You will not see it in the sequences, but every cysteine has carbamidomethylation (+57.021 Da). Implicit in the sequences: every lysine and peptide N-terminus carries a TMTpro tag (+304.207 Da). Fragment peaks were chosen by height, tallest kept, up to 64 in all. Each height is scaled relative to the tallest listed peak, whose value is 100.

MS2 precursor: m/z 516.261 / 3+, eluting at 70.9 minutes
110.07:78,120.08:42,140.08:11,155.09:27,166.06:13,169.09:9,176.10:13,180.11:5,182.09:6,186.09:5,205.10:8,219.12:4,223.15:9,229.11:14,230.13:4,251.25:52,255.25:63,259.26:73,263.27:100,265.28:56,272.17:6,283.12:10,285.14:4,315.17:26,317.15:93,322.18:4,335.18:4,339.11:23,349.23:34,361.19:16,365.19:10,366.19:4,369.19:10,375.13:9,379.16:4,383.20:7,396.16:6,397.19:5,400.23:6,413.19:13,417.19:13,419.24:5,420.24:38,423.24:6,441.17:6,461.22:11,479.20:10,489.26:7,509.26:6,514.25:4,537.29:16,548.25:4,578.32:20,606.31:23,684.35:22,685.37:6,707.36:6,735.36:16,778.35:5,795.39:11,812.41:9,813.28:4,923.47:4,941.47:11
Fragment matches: y2 +PR = 272.17, y3 +Q = 400.23, y4 +H = 537.29, y5 +F = 684.35, y6 +Q = 812.41, y7 +E = 941.47, b1 +D = 420.24, b2 +W = 606.31, b3 +E = 735.36, y3-NH3 = 383.20, y6-NH3 = 795.39, y7-H2O = 923.47, a2 = 578.32, a3 = 707.36, QFH internal = 413.19, imm(H) = 110.07, imm(F) = 120.08
Possible identities:
- DWEQFHQPR (near certain)
Modified residues: only the fixed ones | Elemental formula: C64[13C]7H100N18[15N]2O19 | Theoretical neutral mass: 1545.7649 Da | Intensity explained: 29% | Bonds covered: 7 of 8 | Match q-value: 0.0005 | Precursor neutral mass: 1545.761 Da | Order not shown by the fragments: P8-R9

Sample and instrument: The sample comes from Cricetulus griseus. Recorded for this sample: run type: fraction series; strain: CHO-K1 GS; material: cells; extract: tryptic peptides, high pH reversed-phase fraction; fraction: fraction 2. Digested with trypsin. Measured on timsTOF Pro.